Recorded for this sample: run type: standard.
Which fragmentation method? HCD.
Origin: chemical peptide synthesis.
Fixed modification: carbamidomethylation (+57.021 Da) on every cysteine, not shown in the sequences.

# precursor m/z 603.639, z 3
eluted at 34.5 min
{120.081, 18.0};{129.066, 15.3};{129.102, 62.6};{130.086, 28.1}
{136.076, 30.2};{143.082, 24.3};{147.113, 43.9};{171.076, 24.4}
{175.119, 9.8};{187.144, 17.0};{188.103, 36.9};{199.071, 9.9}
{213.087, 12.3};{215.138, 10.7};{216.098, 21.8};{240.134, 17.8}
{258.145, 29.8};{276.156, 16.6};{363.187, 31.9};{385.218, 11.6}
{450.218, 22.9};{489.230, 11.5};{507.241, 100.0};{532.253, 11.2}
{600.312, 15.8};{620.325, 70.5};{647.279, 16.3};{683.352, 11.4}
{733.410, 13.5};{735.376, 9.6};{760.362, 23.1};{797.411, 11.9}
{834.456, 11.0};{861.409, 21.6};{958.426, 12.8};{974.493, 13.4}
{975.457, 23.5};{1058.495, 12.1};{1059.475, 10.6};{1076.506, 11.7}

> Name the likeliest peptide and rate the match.
NTLDRYPDTLLGSSEK (99%)

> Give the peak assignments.
y1 147.113, y2 276.156, y3 363.187, y4 450.218, y5 507.241, y6 620.325, y7 733.410, y8 834.456, y12 2+ 683.352, y14 2+ 797.411, b2 216.098, b5 600.312, b8 975.457, b9 1076.506, y1-H2O 129.102, y1-NH3 130.086, y2-H2O 258.145, y5-H2O 489.230, b2-NH3 199.071, b8-NH3 958.426, b9-H2O 1058.495, b9-NH3 1059.475, a2 188.103, internal TL-CO 187.144, internal PD 213.087, internal TL 215.138, internal LDR 385.218, internal DRYP 532.253, Y immonium 136.076

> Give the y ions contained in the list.
y1, y2, y3, y4, y5, y6, y7, y8, y12 and y14.

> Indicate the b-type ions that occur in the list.
b2, b5, b8 and b9.

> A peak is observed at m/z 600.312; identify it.
m/z 600.312 is b5: the first 5 residues (NTLDR), charge 1+.